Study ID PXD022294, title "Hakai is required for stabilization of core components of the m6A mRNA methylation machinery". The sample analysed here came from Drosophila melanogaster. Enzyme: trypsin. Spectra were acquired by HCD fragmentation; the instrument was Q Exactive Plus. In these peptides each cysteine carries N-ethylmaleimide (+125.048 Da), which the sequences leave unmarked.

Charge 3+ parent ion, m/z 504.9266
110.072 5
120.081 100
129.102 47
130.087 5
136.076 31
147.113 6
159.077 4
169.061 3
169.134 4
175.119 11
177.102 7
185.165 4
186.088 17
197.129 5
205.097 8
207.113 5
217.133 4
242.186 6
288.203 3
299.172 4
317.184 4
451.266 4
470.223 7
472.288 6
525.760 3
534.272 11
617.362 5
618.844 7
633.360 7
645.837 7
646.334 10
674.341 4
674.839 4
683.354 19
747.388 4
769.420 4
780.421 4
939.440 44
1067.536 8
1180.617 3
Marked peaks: y(1) +R at 175.119, y(3) +IY at 451.266, y(6) +PCY at 939.440, y(6)^2 at 470.223, y(7) +K at 1067.536, y(7)^2 at 534.272, y(8) +I at 1180.617, y(10)^2 +GQ at 683.354, b(2) +FG at 205.097, y(7)-17^2 at 525.760, y(9)-17^2 at 646.334, y(10)-17^2 at 674.839, a(2) at 177.102, internal GQ at 186.088, internal IK at 242.186, internal GQI at 299.172, F immonium at 120.081, Y immonium at 136.076
Rank 1: FGQIKPCYIYR - 98%
Error: -1.0 ppm; Share of listed intensity explained: 67%; Cleavages seen: 7 of 10; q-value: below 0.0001; Source protein: Transcriptional regulator ATRX homolog (XNP, Q9GQN5); Protein's organism: Drosophila melanogaster